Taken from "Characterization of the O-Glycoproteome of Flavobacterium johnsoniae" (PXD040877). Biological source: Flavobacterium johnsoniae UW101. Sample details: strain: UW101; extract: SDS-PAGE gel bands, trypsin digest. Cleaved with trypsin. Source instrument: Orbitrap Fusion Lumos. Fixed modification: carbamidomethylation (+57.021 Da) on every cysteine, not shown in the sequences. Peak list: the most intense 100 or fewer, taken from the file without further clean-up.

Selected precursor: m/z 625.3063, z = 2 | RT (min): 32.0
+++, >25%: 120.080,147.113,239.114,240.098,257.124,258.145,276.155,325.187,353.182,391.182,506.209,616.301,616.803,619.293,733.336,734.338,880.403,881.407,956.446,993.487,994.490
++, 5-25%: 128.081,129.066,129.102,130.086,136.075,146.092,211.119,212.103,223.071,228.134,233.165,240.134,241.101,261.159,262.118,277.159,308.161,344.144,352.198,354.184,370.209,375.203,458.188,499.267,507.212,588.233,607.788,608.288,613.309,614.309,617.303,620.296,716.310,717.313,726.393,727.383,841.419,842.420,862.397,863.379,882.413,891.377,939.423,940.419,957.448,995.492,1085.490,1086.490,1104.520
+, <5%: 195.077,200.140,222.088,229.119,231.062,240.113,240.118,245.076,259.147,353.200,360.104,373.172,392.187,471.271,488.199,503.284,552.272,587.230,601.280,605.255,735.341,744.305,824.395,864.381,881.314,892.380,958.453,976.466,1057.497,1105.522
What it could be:
1) QQLFNLDDEK [0.99]
PTMs: none
Bond coverage: 8 of 9
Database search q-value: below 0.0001
Protein match: Peptidase family M3 Oligopeptidase A (Fjoh_0429, A5FMU9)
Residues: 342-351
Organism: Flavobacterium johnsoniae
Order taken from the database: none
Identified fragments: imm(F) at 120.080; y1-H2O at 129.102; y1-NH3 at 130.086; y1 at 147.113; internal-NL-CO at 200.140; internal-NL at 228.134; internal-LD at 229.119; internal-DD at 231.062; internal-LF-CO at 233.165; b2-H2O at 239.114; b2-NH3 at 240.098; b2-H2O isotope at 240.118; internal-DE at 245.076; b2 at 257.124; y2-H2O at 258.145; y2-H2O isotope at 259.147; internal-LF at 261.159; internal-FN at 262.118; y2 at 276.155; y2 isotope at 277.159; internal-LDD at 344.144; b3-H2O at 352.198; b3-NH3 at 353.182; b3-H2O isotope at 353.200; b3-NH3 isotope at 354.184; internal-DDE at 360.104; b3 at 370.209; y3-H2O at 373.172; internal-LFN at 375.203; y3 at 391.182; y3 isotope at 392.187; internal-NLDD at 458.188; y4-H2O at 488.199; b4-H2O at 499.267; y4 at 506.209; y4 isotope at 507.212; y9-H2O++ at 552.272; y5-H2O at 601.280; b5-H2O at 613.309; b5-H2O isotope at 614.309; prec-H2O++ at 616.301; prec-H2O++ isotope at 616.803; prec-H2O++ 2nd isotope at 617.303; y5 at 619.293; y5 isotope at 620.296; y6-NH3 at 716.310; y6-NH3 isotope at 717.313; b6-H2O at 726.393; b6-NH3 at 727.383; y6 at 733.336; y6 isotope at 734.338; y6 2nd isotope at 735.341; b7-H2O at 841.419; b7-H2O isotope at 842.420; y7-H2O at 862.397; y7-NH3 at 863.379; y7-NH3 isotope at 864.381; y7 at 880.403; y7 isotope at 881.407; y7 2nd isotope at 882.413; b8-H2O at 956.446; b8-H2O isotope at 957.448; b8-H2O 2nd isotope at 958.453; y8-NH3 at 976.466; y8 at 993.487; y8 isotope at 994.490; y8 2nd isotope at 995.492; b9-H2O at 1085.490; b9-H2O isotope at 1086.490; y9-NH3 at 1104.520; y9-NH3 isotope at 1105.522